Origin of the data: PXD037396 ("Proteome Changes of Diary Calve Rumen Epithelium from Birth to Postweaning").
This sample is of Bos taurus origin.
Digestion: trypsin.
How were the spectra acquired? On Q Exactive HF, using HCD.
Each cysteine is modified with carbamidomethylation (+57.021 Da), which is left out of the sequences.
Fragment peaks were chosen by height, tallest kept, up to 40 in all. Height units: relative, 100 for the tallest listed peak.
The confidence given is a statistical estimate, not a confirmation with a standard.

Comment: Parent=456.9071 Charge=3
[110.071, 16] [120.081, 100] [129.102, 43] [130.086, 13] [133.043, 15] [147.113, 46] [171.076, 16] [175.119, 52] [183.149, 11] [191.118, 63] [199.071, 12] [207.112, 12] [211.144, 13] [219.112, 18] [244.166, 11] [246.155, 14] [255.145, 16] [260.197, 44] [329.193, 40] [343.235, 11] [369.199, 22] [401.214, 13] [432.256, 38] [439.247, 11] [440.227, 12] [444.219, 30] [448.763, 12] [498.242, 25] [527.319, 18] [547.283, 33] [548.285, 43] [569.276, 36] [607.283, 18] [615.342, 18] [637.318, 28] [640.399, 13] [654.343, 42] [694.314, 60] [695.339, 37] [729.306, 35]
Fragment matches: 110.071 immonium H | 133.043 immonium C(cam) | 175.119 y1 | 369.199 y3 | 439.247 b4-NH3 | 498.242 y4 | 527.319 b5 | 569.276 y5 | 640.399 b6 | 729.306 y6
Proposed peptide: KLVDALCAEGHR, 99%
Modifications: only the fixed ones; Monoisotopic mass: 1367.6980 Da; Precursor error: +1.1 ppm; Backbone bonds with an ion: 6 of 11; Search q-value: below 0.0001; Source protein: dTMP kinase (DTYMK, F1MJB1); Organism: Bos taurus; Neutral mass: 1367.699 Da; Order taken from the database: K1-A5, G10-H11